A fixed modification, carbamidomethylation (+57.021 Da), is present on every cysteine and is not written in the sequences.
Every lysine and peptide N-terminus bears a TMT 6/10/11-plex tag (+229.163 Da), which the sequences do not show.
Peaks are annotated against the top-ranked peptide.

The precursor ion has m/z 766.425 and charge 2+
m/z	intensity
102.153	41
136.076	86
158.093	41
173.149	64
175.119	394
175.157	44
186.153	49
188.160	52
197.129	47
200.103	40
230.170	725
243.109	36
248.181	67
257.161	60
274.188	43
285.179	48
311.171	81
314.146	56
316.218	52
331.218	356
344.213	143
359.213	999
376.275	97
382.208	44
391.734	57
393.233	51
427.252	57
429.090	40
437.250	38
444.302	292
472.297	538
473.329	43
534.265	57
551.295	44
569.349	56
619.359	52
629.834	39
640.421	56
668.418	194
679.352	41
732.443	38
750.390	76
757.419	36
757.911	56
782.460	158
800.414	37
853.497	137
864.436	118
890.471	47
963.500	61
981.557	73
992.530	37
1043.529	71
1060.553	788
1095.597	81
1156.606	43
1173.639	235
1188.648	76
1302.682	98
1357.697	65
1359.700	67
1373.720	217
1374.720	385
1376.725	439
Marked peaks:
- y1, 175.119
- y2, 274.188
- y3, 437.250
- y4, 551.295
- y5, 679.352
- y6, 750.390
- y7, 864.436
- y8, 963.500
- y9, 1060.553
- y10, 1173.639
- b1, 359.213
- b2, 472.297
- b3, 569.349
- b4, 668.418
- b5, 782.460
- b6, 853.497
- b7, 981.557
- b8, 1095.597
- y1-NH3, 158.093
- y2-NH3, 257.161
- y4-NH3, 534.265
- y9-NH3, 1043.529
- y10-NH3, 1156.606
- a1, 331.218
- a2, 444.302
- a4, 640.421
- parent-H2O++, 757.419
- parent-NH3++, 757.911
- int PV, 197.129
- int AQ, 200.103
- int QN, 243.109
- int PVN, 311.171
- int NAQ, 314.146
- int PVNA, 382.208
- immonium Y, 136.076
- cleaved tag, 230.170
Best candidate: ELPVNAQNYVR (almost certain, 99%)
Explained intensity: 71%
Bond coverage: 10 of 10
From protein: Adenylosuccinate synthetase isozyme 2 (Adss2, A6JGD7)
Position in protein: 420-430
Precursor neutral mass: 1530.835 Da

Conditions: The sample material stems from Rattus norvegicus. The sample: strain: INS-1E; material: cell lysate; medium: Krebs-Ringer bicarbonate HEPES buffer; multiplexed conditions: high glucose 16.7 mM and low glucose 2.5 mM at 5, 30 and 60 min. Proteins were proteolysed with trypsin. Acquisition was done on LTQ Orbitrap Elite.